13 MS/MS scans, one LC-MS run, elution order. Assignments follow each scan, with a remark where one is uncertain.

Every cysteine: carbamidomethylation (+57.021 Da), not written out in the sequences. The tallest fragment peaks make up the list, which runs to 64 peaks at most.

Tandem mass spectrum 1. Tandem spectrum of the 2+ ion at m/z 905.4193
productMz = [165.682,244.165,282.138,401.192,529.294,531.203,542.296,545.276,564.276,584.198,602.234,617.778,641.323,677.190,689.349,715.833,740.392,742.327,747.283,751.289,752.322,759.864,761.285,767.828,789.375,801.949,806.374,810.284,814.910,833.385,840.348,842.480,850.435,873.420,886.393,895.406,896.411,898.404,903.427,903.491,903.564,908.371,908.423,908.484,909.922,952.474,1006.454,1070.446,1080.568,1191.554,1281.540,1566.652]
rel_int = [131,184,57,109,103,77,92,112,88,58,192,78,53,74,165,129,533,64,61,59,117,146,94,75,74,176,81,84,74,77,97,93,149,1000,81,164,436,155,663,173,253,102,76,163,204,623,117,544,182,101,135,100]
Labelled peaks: 244.17 -> y2, 529.29 -> y5, 740.39 -> y7, 952.47 -> y9, 1080.57 -> y10, 689.35 -> y13++, 1070.45 -> b9, 1281.54 -> b11, 584.20 -> b5-NH3, 840.35 -> b7-H2O, 873.42 -> parent-CH4SO++, 896.41 -> parent-H2O++
Likeliest peptide: [+42.0106]-M[+15.9949]ENPAEKPDPNPSTPK
Assignment confidence: highly likely

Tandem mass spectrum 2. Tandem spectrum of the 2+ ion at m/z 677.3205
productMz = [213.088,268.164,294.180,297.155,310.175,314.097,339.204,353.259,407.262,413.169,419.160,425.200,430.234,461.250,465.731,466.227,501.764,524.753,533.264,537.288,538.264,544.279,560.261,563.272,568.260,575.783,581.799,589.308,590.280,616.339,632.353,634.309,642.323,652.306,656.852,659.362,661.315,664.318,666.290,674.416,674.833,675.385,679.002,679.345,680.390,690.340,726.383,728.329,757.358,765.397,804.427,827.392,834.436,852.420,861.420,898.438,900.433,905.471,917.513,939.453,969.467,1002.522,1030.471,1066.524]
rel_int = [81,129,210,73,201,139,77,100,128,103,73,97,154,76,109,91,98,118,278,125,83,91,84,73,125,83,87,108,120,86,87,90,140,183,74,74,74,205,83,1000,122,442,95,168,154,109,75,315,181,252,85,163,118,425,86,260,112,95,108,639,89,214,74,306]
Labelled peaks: 310.18 -> y2, 425.20 -> y3, 728.33 -> y6, 827.39 -> y7, 898.44 -> y8, 969.47 -> y9, 1066.52 -> y10, 563.27 -> y5-H2O, 834.44 -> y8-CH4SO, 905.47 -> y9-CH4SO, 1002.52 -> y10-CH4SO, 524.75 -> y10-H2O++, 575.78 -> y11-NH3++
Likeliest peptide: GETPAAVM[+15.9949]GVDYK
Assignment confidence: almost certain

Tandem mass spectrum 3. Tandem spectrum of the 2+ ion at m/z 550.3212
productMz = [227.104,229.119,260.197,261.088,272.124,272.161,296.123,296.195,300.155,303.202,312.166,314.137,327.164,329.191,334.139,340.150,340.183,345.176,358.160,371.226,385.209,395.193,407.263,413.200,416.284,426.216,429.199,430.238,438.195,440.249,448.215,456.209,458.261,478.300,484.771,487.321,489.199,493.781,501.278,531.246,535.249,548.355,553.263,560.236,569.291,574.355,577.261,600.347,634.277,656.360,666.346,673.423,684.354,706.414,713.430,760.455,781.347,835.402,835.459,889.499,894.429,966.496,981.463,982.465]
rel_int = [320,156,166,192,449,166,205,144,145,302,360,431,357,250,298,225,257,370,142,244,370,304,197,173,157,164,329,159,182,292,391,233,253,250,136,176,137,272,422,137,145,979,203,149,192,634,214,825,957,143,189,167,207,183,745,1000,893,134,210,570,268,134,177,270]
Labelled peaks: 303.20 -> y3, 416.28 -> y4, 487.32 -> y5, 574.36 -> y6, 673.42 -> y7, 760.46 -> y8, 889.50 -> y9, 493.78 -> y10++, 340.18 -> b3, 684.35 -> b7, 484.77 -> y10-H2O++, 666.35 -> b7-H2O, 656.36 -> a7, 272.16 -> int. SAL, 296.12 -> int. PES-H2O, 314.14 -> int. PES, 345.18 -> int. SVSA, 371.23 -> int. VSAL, 413.20 -> int. PESV
Likeliest peptide: LPESVSALVGK
Assignment confidence: almost certain
Likely interfering peptide: GVDILVATPGR/2 at m/z 549.32, with 272.12 -> b3, 329.19 -> y3, 385.21 -> b4, 430.24 -> y4, 501.28 -> y5, 600.35 -> y6, 713.43 -> y7

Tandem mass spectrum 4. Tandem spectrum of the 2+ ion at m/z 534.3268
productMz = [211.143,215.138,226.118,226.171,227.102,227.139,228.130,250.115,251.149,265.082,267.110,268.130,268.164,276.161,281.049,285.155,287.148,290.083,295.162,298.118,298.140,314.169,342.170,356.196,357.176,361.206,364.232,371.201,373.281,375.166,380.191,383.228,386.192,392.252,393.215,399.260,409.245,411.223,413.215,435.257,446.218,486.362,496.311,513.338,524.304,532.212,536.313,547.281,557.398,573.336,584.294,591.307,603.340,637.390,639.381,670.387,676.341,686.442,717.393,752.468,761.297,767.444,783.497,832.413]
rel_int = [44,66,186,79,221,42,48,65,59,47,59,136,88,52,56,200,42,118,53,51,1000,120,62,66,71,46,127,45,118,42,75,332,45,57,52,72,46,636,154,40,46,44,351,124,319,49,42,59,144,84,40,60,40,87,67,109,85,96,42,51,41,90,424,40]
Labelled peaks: 373.28 -> y3, 486.36 -> y4, 557.40 -> y5, 686.44 -> y6, 783.50 -> y7, 392.25 -> y7++, 285.16 -> b3, 268.13 -> b3-NH3
Likeliest peptide: NGLPEAILIK
Assignment confidence: almost certain

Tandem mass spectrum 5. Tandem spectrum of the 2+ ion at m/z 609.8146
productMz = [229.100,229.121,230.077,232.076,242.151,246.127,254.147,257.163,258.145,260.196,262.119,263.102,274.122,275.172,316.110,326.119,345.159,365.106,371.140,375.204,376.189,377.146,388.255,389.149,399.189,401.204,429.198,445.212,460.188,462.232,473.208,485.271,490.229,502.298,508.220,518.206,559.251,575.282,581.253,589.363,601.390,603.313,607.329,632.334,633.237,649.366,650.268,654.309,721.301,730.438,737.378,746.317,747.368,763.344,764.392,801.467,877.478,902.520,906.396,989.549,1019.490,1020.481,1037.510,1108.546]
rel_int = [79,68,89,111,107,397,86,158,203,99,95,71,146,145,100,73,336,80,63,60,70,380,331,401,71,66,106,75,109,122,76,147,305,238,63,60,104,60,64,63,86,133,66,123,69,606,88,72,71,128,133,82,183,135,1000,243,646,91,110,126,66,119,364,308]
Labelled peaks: 260.20 -> y2, 601.39 -> y5, 730.44 -> y6, 801.47 -> y7, 902.52 -> y8, 989.55 -> y9, 230.08 -> b2
Likeliest peptide: DNSTAEDILLK
Assignment confidence: highly likely

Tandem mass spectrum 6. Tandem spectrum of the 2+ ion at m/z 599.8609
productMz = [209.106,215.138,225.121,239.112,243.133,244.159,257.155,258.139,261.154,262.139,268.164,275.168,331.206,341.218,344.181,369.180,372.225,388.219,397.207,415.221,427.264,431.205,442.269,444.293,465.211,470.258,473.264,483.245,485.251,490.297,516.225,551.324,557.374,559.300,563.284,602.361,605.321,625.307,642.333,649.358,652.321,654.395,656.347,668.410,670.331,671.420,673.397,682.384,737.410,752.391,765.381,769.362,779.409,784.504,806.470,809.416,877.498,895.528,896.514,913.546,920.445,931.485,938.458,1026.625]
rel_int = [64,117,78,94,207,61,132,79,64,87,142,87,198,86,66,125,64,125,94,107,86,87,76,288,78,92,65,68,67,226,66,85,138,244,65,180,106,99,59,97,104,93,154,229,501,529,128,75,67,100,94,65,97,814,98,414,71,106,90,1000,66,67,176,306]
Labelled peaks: 331.21 -> y3, 444.29 -> y4, 557.37 -> y5, 671.42 -> y6, 784.50 -> y7, 913.55 -> y8, 1026.63 -> y9, 415.22 -> b4, 642.33 -> b6, 427.26 -> y4-NH3, 654.40 -> y6-NH3, 895.53 -> y8-H2O, 896.51 -> y8-NH3, 268.16 -> b3-H2O, 397.21 -> b4-H2O, 625.31 -> b6-NH3, 737.41 -> b7-H2O, 215.14 -> int. TI, 243.13 -> int. IE, 341.22 -> int. LNL, 344.18 -> int. TIE, 470.26 -> int. IELN
Likeliest peptide: ATIELNLLGVR
Assignment confidence: almost certain

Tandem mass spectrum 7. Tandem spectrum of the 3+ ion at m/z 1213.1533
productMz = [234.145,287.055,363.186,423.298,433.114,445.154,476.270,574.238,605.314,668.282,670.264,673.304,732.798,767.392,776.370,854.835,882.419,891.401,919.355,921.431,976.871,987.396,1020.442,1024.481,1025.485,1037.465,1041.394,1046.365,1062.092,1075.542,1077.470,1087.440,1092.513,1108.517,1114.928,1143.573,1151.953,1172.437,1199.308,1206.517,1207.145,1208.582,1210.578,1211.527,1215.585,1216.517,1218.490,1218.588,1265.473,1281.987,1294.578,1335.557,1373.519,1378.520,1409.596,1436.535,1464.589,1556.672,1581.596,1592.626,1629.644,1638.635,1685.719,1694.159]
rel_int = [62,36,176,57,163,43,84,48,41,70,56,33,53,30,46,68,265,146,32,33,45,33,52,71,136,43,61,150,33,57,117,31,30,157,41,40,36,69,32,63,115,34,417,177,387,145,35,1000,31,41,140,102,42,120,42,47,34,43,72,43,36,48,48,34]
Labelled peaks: 234.15 -> y2, 363.19 -> y3, 476.27 -> y4, 605.31 -> y5, 776.37 -> y7, 891.40 -> y8, 1020.44 -> y9, 1077.47 -> y10, 1206.52 -> y11, 1335.56 -> y12, 668.28 -> y12++, 1464.59 -> y13, 732.80 -> y13++, 854.84 -> y15++, 919.36 -> y16++, 976.87 -> y17++, 1041.39 -> y18++, 1114.93 -> y19++, 1172.44 -> y20++, 1265.47 -> y22++, 1378.52 -> y24++, 423.30 -> b4, 767.39 -> b7, 882.42 -> b8, 1108.52 -> b10, 1294.58 -> b12, 1409.60 -> b13, 1556.67 -> b14, 1685.72 -> b15, 1207.15 -> parent-H2O+++, 445.15 -> int. EEEG, 670.26 -> int. PLDDND
Likeliest peptide: LVPLDDNDPEGEDFEDEDEEEEGEDGNELESK
Assignment confidence: almost certain

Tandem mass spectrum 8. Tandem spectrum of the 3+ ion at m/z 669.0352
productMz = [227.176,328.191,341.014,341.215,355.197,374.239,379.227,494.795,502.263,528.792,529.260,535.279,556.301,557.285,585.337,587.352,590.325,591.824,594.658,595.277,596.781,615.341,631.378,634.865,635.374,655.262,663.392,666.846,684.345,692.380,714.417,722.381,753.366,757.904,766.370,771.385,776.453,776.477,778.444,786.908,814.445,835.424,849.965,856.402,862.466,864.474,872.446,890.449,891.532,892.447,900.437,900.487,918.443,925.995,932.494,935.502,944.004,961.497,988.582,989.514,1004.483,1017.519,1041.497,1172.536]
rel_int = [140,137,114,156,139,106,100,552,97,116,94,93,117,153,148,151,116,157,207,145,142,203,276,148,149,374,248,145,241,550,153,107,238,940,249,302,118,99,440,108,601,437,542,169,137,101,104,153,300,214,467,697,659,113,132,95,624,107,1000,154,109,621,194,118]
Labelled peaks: 374.24 -> y3, 631.38 -> y6, 778.44 -> y7, 891.53 -> y8, 988.58 -> y9, 494.80 -> y9++, 684.35 -> b7, 771.39 -> b8, 918.44 -> b9, 1017.52 -> b10, 753.37 -> b8-H2O, 900.44 -> b9-H2O, 722.38 -> b14-H2O++, 890.45 -> a9, 989.51 -> a10, 502.26 -> int. PLFSG
Likeliest peptide: VGSHFGVSFVPLFSGIVQK
Assignment confidence: highly likely

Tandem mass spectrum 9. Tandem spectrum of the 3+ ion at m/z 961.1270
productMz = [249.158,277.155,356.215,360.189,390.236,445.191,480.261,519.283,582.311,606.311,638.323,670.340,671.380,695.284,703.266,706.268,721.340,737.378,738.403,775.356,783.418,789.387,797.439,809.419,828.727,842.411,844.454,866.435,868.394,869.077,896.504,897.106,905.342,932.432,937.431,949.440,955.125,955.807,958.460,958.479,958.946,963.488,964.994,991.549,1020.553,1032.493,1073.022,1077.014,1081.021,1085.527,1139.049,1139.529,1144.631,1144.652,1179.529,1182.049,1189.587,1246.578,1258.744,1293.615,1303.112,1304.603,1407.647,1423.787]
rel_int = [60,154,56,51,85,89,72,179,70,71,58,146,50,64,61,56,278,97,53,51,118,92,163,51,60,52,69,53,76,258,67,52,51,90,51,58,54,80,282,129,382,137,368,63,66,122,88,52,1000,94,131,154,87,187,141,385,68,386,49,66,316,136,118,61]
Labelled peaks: 775.36 -> y14++, 932.43 -> y17++, 1032.49 -> y19++, 1081.02 -> y20++, 1246.58 -> y23++, 1303.11 -> y24++, 869.08 -> y24+++, 277.16 -> b2, 390.24 -> b3, 519.28 -> b4, 606.31 -> b5, 721.34 -> b6, 1182.05 -> b21++, 249.16 -> a2, 955.13 -> parent-H2O+++, 356.22 -> int. LLE, 445.19 -> int. LESD
Likeliest peptide: YLLESDPSLNSIEEFCSGLAHGTVSR
Assignment confidence: highly likely

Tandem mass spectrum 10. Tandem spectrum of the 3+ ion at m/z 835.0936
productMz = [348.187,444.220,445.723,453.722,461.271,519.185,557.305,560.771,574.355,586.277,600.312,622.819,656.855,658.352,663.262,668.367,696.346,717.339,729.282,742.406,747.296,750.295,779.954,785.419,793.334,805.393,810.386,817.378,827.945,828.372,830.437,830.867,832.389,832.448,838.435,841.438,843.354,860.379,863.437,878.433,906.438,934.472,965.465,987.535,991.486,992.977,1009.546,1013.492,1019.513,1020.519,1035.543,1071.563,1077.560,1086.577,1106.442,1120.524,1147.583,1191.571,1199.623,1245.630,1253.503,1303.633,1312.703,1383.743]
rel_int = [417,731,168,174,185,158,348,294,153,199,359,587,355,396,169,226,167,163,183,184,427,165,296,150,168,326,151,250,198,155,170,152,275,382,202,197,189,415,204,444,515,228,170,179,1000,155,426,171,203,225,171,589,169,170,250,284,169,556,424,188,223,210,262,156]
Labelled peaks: 348.19 -> y3, 461.27 -> y4, 574.36 -> y5, 863.44 -> y7, 934.47 -> y8, 991.49 -> y9, 1120.52 -> y10, 560.77 -> y10++, 1191.57 -> y11, 1071.56 -> b9, 1199.62 -> b10, 600.31 -> b10++, 1312.70 -> b11, 656.86 -> b11++, 1383.74 -> b12, 785.42 -> b14++, 965.47 -> b17++, 838.44 -> y15-NH3++, 1013.49 -> b18-NH3++
Likeliest peptide: VIFADHQFLQIAEGACEILSNK
Assignment confidence: highly likely

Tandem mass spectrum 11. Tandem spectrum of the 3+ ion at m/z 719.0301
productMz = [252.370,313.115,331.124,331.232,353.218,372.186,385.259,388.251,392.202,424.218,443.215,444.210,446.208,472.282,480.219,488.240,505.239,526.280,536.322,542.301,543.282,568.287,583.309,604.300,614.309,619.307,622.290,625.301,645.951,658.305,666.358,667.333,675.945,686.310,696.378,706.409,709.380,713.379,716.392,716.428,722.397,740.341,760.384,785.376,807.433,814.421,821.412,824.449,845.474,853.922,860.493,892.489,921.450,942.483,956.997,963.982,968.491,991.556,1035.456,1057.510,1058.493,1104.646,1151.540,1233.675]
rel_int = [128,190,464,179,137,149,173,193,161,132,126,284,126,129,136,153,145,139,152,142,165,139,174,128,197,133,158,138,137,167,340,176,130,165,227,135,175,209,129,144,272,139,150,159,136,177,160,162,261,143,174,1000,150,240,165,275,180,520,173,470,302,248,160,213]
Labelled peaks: 388.25 -> y3, 666.36 -> y5, 942.48 -> y7, 1057.51 -> y8, 622.29 -> y10++, 921.45 -> y16++, 614.31 -> b6, 713.38 -> b7
Likeliest peptide: SILEGNVAQSVDEFMFLQK
Assignment confidence: highly likely

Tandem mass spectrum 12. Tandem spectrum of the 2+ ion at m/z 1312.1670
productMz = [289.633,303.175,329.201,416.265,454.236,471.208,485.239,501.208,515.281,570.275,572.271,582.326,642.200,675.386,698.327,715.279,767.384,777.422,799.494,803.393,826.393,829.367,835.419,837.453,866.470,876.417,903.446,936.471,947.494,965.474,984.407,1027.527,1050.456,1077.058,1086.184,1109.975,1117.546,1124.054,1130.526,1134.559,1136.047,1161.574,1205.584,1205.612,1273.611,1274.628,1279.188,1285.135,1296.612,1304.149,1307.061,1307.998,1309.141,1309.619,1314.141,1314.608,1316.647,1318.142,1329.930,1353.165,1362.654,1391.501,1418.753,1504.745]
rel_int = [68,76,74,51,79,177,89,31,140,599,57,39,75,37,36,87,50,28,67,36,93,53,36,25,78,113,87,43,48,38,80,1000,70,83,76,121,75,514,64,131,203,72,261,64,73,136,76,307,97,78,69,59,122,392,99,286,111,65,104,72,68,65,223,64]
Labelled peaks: 303.18 -> y2, 876.42 -> y8, 1205.58 -> y11, 1027.53 -> y20++, 1077.06 -> y21++, 471.21 -> b4, 570.28 -> b5, 835.42 -> b8, 936.47 -> b9, 1418.75 -> b14, 582.33 -> int. PATQLA
Likeliest peptide: [+42.0106]-ADEIVPPATQLAAVSLENDGSTVQR
Assignment confidence: highly likely

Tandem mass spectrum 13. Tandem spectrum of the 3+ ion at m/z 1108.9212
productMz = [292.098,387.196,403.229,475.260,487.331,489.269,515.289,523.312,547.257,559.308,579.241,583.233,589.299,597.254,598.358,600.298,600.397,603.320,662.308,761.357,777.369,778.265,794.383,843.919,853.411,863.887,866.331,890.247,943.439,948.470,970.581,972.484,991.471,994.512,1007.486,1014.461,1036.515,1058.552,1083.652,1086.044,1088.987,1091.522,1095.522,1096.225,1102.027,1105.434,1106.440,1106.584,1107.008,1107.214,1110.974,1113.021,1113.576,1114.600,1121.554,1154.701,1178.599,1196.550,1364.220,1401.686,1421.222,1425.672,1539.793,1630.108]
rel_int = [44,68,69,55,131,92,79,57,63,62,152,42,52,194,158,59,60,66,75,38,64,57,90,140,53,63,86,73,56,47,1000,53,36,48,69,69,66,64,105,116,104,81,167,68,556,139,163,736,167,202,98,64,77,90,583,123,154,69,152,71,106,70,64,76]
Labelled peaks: 487.33 -> y4, 600.40 -> y5, 970.58 -> y8, 1083.65 -> y9, 1154.70 -> y10, 1364.22 -> y24++, 598.36 -> b6
Likeliest peptide: TIGNIVTGDDLQTQMVLDQQALPCLLNLLK
Assignment confidence: about even

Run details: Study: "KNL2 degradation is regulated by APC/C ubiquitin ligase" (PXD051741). Organism(s): Arabidopsis thaliana. The peptides result from digestion with trypsin. The mass spectrometer used for acquisition was maXis.